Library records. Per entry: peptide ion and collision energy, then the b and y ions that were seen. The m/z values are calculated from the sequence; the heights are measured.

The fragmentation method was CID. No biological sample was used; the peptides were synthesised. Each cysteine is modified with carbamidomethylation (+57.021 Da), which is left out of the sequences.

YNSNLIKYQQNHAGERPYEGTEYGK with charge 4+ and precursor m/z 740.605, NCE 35
<peaks>
278.114 / 50 [b2];
365.146 / 20 [b3];
367.198 / 120 [y3];
400.528 / 10 [y10+++];
462.549 / 20 [y12+++];
479.188 / 20 [b4];
496.240 / 10 [y4];
498.761 / 10 [b8++];
525.595 / 10 [b13+++];
531.915 / 50 [y14+++];
562.790 / 20 [b9++];
569.929 / 40 [y15+++];
592.273 / 40 [b5];
597.288 / 10 [y5];
600.288 / 50 [y10++];
612.615 / 10 [y16+++];
626.820 / 20 [b10++];
639.650 / 30 [b16+++];
654.309 / 50 [y6];
655.301 / 70 [y17+++];
664.810 / 30 [y11++];
672.001 / 190 [b17+++];
683.841 / 50 [b11++];
693.320 / 180 [y12++];
705.357 / 70 [b6];
709.656 / 250 [y18+++];
726.356 / 50 [b18+++];
728.839 / 320 [y13++];
752.371 / 200 [b12++];
769.370 / 20 [b19+++];
783.352 / 20 [y7];
787.889 / 20 [b13++];
788.377 / 40 [b20+++];
790.049 / 360 [y20+++];
797.368 / 140 [y14++];
816.400 / 40 [b14++];
822.060 / 50 [b21+++];
827.743 / 220 [y21+++];
833.452 / 20 [b7];
854.390 / 120 [y15++];
865.074 / 320 [b22+++];
880.921 / 20 [b15++];
894.768 / 999 [y23+++];
918.419 / 70 [y16++];
919.428 / 90 [b23+++];
932.783 / 210 [y24+++];
938.435 / 140 [b24+++];
946.415 / 30 [y8];
958.972 / 10 [b16++];
982.448 / 30 [y17++];
996.515 / 20 [b8];
1043.468 / 40 [y9];
1063.980 / 130 [y18++];
1124.573 / 10 [b9];
1128.027 / 50 [y19++];
1184.569 / 30 [y20++];
1232.586 / 10 [b21++];
1252.632 / 10 [b10];
1297.107 / 20 [b22++];
1298.133 / 20 [y22++]
</peaks>

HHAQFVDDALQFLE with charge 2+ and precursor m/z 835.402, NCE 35
<peaks>
261.145 / 20 [y2];
408.213 / 30 [y3];
474.221 / 20 [b4];
511.228 / 20 [b9++];
536.271 / 40 [y4];
567.770 / 40 [b10++];
621.289 / 20 [b5];
631.799 / 210 [b11++];
649.356 / 20 [y5];
705.333 / 430 [b12++];
720.358 / 60 [b6];
761.875 / 999 [b13++];
950.411 / 50 [b8];
1021.449 / 50 [b9];
1049.515 / 10 [y9];
1134.533 / 100 [b10];
1262.591 / 120 [b11];
1395.679 / 30 [y12];
1409.660 / 20 [b12]
</peaks>

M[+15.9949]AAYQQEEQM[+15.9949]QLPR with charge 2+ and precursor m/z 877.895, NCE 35
<peaks>
272.172 / 579 [y2];
290.117 / 140 [b3];
385.256 / 300 [y3];
453.180 / 110 [b4];
459.229 / 20 [y7++];
513.314 / 260 [y4];
581.239 / 150 [b5];
587.780 / 30 [y9++];
651.809 / 80 [y10++];
660.350 / 410 [y5];
709.297 / 120 [b6];
733.341 / 240 [y11++];
768.859 / 170 [y12++];
788.408 / 509 [y6];
804.378 / 60 [y13++];
838.340 / 300 [b7];
917.451 / 569 [y7];
967.383 / 160 [b8];
1046.494 / 709 [y8];
1095.441 / 190 [b9];
1174.552 / 739 [y9];
1242.477 / 110 [b10];
1302.611 / 480 [y10];
1370.535 / 190 [b11];
1465.674 / 450 [y11];
1483.619 / 999 [b12];
1536.711 / 70 [y12];
1580.672 / 40 [b13]
</peaks>

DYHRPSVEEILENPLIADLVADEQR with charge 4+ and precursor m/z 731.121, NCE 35
<peaks>
286.632 / 10 [b4++];
303.178 / 50 [y2];
359.180 / 10 [y6++];
415.722 / 20 [y7++];
416.156 / 20 [b3];
432.220 / 90 [y3];
492.730 / 20 [b8++];
508.754 / 10 [y9++];
528.255 / 30 [b13+++];
547.247 / 609 [y4];
557.252 / 40 [b9++];
560.606 / 150 [b14+++];
565.296 / 30 [y10++];
572.258 / 10 [b4];
598.300 / 220 [b15+++];
613.794 / 90 [b10++];
618.284 / 789 [y5];
635.995 / 829 [b16+++];
659.674 / 270 [b17+++];
670.336 / 130 [b11++];
698.016 / 220 [b18+++];
717.353 / 460 [y6];
734.857 / 20 [b12++];
735.711 / 170 [b19+++];
768.734 / 999 [b20+++];
791.907 / 689 [y14++];
830.437 / 100 [y7];
836.110 / 30 [y22+++];
840.405 / 40 [b14++];
873.769 / 30 [b23+++];
896.947 / 559 [b15++];
904.991 / 10 [y16++];
916.456 / 100 [b24+++];
945.464 / 150 [y8];
953.489 / 260 [b16++];
969.513 / 20 [y17++];
989.007 / 80 [b17++];
1016.501 / 110 [y9];
1046.521 / 869 [b18++];
1083.568 / 20 [y19++];
1103.063 / 490 [b19++];
1113.496 / 10 [b9];
1129.585 / 50 [y10];
1152.597 / 90 [b20++];
1188.116 / 20 [b21++]
</peaks>

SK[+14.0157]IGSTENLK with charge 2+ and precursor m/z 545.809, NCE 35
<peaks>
230.150 / 300 [b2];
260.197 / 80 [y2];
343.234 / 250 [b3];
374.240 / 220 [y3];
400.255 / 70 [b4];
416.214 / 40 [b8++];
472.756 / 70 [b9++];
487.287 / 50 [b5];
502.293 / 140 [y9++];
503.282 / 40 [y4];
588.335 / 40 [b6];
604.330 / 70 [y5];
691.362 / 120 [y6];
717.378 / 270 [b7];
748.384 / 909 [y7];
831.421 / 450 [b8];
861.468 / 999 [y8];
944.505 / 490 [b9]
</peaks>

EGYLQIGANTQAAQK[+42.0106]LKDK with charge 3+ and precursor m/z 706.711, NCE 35
<peaks>
262.140 / 10 [y2];
350.135 / 40 [b3];
390.235 / 10 [y3];
463.219 / 20 [b4];
503.319 / 20 [y4];
586.835 / 40 [y10++];
591.277 / 40 [b5];
643.857 / 50 [y11++];
673.424 / 20 [y5];
679.375 / 90 [y12++];
764.428 / 999 [y14++];
801.483 / 10 [y6];
828.457 / 519 [y15++];
872.520 / 40 [y7];
884.999 / 150 [y16++];
943.557 / 60 [y8];
946.463 / 10 [b9];
966.531 / 30 [y17++];
1071.616 / 20 [y9]
</peaks>

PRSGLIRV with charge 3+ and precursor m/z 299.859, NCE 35
<peaks>
118.086 / 15 [y1];
127.584 / 15 [b2++];
171.100 / 29 [b3++];
194.139 / 118 [y3++];
199.611 / 73 [b4++];
250.681 / 73 [y4++];
254.161 / 103 [b2];
256.153 / 323 [b5++];
274.187 / 279 [y2];
322.708 / 44 [y6++];
387.271 / 999 [y3];
390.746 / 132 [b7++];
398.215 / 309 [b4];
400.759 / 338 [y7++];
500.355 / 59 [y4];
511.299 / 162 [b5]
</peaks>